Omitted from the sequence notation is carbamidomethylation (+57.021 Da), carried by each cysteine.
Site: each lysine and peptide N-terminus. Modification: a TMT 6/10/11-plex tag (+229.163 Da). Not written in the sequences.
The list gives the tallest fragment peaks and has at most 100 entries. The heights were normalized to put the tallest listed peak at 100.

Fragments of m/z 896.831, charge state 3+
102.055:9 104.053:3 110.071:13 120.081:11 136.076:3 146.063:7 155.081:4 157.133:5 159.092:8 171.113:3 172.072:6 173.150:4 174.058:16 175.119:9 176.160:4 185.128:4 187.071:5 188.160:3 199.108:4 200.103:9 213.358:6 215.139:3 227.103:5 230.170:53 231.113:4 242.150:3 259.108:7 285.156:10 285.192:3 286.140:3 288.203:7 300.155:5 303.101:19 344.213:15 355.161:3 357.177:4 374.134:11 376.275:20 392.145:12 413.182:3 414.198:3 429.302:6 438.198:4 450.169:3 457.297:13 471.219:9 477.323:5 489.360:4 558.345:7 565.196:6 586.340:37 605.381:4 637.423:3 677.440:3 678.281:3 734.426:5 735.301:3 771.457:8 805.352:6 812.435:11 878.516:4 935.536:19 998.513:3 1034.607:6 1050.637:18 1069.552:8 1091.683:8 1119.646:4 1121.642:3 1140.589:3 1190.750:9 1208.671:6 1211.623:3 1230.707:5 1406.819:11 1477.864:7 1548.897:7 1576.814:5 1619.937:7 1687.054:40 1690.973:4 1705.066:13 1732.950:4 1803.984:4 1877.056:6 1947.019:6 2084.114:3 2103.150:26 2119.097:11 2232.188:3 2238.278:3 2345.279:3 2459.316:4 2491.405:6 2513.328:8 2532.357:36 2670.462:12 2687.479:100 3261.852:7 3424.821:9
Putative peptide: NLEPEWAAAASEVKEQTK
ID confidence: very high
Mods: only the fixed ones
Chemical formula: C111[13C]12H197N26[15N]3O37
Intensity explained: 35%
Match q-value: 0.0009
Protein match: Protein disulfide-isomerase A6 (PDIA6, Q15084)
Location: 195-212
Residues whose order the peaks leave open: P4-E5, S11-E12
Peak assignments:
230.170  tag ion
586.340  b3
2103.150  y15
376.275  y1
344.213  b1
457.297  b2
1406.819  y8
812.435  b5
285.156  internal AAAA
102.055  immonium E
1190.750  y6
1069.552  b7
1091.683  y5
159.092  immonium W
558.345  a3
1548.897  y10
1477.864  y9
1619.937  y11
429.302  a2
1877.056  y13
734.426  y4
477.323  y2
1690.973  y12
605.381  y3
1140.589  b8
2232.188  y16
413.182  internal PEW
2084.114  b15
1211.623  b9
998.513  b6
2345.279  y17

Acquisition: In terms of species, the sample is from Homo sapiens. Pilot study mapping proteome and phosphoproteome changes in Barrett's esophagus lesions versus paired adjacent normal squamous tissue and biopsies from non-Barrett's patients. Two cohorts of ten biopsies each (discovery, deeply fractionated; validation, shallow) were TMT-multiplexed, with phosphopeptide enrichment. The sample: material: esophageal biopsy; multiplexed: Barrett's esophagus, paired adjacent normal and non-Barrett's control biopsies. The peptides result from digestion with trypsin. The experiment used Q Exactive HF-X as its mass spectrometer. These are deconvoluted peaks, so an ion of higher charge, the precursor included, can appear at its 1+ m/z.